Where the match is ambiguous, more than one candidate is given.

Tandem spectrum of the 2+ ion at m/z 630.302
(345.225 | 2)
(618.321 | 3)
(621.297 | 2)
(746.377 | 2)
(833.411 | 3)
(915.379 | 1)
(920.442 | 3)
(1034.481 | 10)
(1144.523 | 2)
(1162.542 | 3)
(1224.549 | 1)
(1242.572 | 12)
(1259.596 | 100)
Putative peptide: PQNSSQSADGLR (almost certain)
Modifications: none; Theoretical neutral mass: 1258.5902 Da; Taxon: Homo sapiens; Neutral mass: 1258.589 Da; Specificity: one end was not made by the enzyme
Assigned peaks:
345.225: y3
618.321: y6
621.297: precursor-H2O++
746.377: y7
833.411: y8
915.379: b9
920.442: y9
1034.481: y10
1144.523: y11-H2O
1162.542: y11
1259.596: precursor

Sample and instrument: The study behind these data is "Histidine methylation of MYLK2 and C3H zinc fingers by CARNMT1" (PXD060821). The study's record names Caenorhabditis elegans and Homo sapiens. Sample conditions: strain: Flp-In T-REx 293 (HEK293-derived). The peptides result from digestion with trypsin. What were the spectra measured on? timsTOF Pro.